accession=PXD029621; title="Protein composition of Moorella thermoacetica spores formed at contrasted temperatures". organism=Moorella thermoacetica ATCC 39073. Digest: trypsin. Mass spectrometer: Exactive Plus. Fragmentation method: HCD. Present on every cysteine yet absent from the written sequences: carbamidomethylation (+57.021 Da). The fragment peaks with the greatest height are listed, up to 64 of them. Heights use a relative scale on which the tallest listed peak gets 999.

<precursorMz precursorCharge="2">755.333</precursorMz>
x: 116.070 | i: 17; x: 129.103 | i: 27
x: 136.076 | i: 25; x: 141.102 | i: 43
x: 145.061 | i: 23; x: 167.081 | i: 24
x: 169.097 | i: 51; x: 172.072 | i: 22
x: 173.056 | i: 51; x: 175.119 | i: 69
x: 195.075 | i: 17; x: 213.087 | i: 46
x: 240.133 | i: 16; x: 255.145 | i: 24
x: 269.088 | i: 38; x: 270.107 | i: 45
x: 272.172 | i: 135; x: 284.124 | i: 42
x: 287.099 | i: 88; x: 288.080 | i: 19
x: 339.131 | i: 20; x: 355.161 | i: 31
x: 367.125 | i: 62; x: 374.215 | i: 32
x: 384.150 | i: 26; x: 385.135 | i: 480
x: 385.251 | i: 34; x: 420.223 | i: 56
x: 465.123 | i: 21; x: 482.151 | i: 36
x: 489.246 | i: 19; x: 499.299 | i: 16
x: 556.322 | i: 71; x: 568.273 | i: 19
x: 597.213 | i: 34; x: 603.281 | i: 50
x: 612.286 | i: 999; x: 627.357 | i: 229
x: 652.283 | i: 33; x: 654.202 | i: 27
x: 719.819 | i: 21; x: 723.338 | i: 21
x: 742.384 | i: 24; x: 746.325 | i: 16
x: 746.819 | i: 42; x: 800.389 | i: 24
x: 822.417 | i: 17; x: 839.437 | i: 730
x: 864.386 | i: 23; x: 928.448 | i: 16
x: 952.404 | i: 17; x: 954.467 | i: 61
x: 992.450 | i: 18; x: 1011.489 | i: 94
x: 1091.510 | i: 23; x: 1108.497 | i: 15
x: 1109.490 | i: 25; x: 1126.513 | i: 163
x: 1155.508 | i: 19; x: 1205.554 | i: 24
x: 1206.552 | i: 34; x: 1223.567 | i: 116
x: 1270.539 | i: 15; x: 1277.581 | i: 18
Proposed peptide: APADYQEM[+15.9949]VDQAR (confidence 90%)
Bonds covered: 9 of 12
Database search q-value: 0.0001
Source protein: Protein TusB (Moth_0435, Q2RLC3)
Species: Moorella thermoacetica
Peak identities:
x: 116.070 | i: 17 | assignment: unassigned; x: 129.103 | i: 27 | assignment: unassigned
x: 136.076 | i: 25 | assignment: imm Y; x: 141.102 | i: 43 | assignment: a2
x: 145.061 | i: 23 | assignment: unassigned; x: 167.081 | i: 24 | assignment: unassigned
x: 169.097 | i: 51 | assignment: b2; x: 172.072 | i: 22 | assignment: unassigned
x: 173.056 | i: 51 | assignment: unassigned; x: 175.119 | i: 69 | assignment: y1
x: 195.075 | i: 17 | assignment: unassigned; x: 213.087 | i: 46 | assignment: unassigned
x: 240.133 | i: 16 | assignment: b3; x: 255.145 | i: 24 | assignment: unassigned
x: 269.088 | i: 38 | assignment: unassigned; x: 270.107 | i: 45 | assignment: unassigned
x: 272.172 | i: 135 | assignment: unassigned; x: 284.124 | i: 42 | assignment: unassigned
x: 287.099 | i: 88 | assignment: unassigned; x: 288.080 | i: 19 | assignment: unassigned
x: 339.131 | i: 20 | assignment: unassigned; x: 355.161 | i: 31 | assignment: b4
x: 367.125 | i: 62 | assignment: unassigned; x: 374.215 | i: 32 | assignment: y3
x: 384.150 | i: 26 | assignment: unassigned; x: 385.135 | i: 480 | assignment: unassigned
x: 385.251 | i: 34 | assignment: unassigned; x: 420.223 | i: 56 | assignment: unassigned
x: 465.123 | i: 21 | assignment: unassigned; x: 482.151 | i: 36 | assignment: unassigned
x: 489.246 | i: 19 | assignment: y4; x: 499.299 | i: 16 | assignment: unassigned
x: 556.322 | i: 71 | assignment: unassigned; x: 568.273 | i: 19 | assignment: unassigned
x: 597.213 | i: 34 | assignment: unassigned; x: 603.281 | i: 50 | assignment: unassigned
x: 612.286 | i: 999 | assignment: unassigned; x: 627.357 | i: 229 | assignment: unassigned
x: 652.283 | i: 33 | assignment: unassigned; x: 654.202 | i: 27 | assignment: unassigned
x: 719.819 | i: 21 | assignment: y12^2; x: 723.338 | i: 21 | assignment: precursor-64^2
x: 742.384 | i: 24 | assignment: unassigned; x: 746.325 | i: 16 | assignment: precursor-18^2
x: 746.819 | i: 42 | assignment: precursor-17^2; x: 800.389 | i: 24 | assignment: y7-64
x: 822.417 | i: 17 | assignment: unassigned; x: 839.437 | i: 730 | assignment: unassigned
x: 864.386 | i: 23 | assignment: y7; x: 928.448 | i: 16 | assignment: y8-64
x: 952.404 | i: 17 | assignment: unassigned; x: 954.467 | i: 61 | assignment: unassigned
x: 992.450 | i: 18 | assignment: y8; x: 1011.489 | i: 94 | assignment: unassigned
x: 1091.510 | i: 23 | assignment: y9-64; x: 1108.497 | i: 15 | assignment: unassigned
x: 1109.490 | i: 25 | assignment: unassigned; x: 1126.513 | i: 163 | assignment: unassigned
x: 1155.508 | i: 19 | assignment: y9; x: 1205.554 | i: 24 | assignment: unassigned
x: 1206.552 | i: 34 | assignment: unassigned; x: 1223.567 | i: 116 | assignment: unassigned
x: 1270.539 | i: 15 | assignment: y10; x: 1277.581 | i: 18 | assignment: y11-64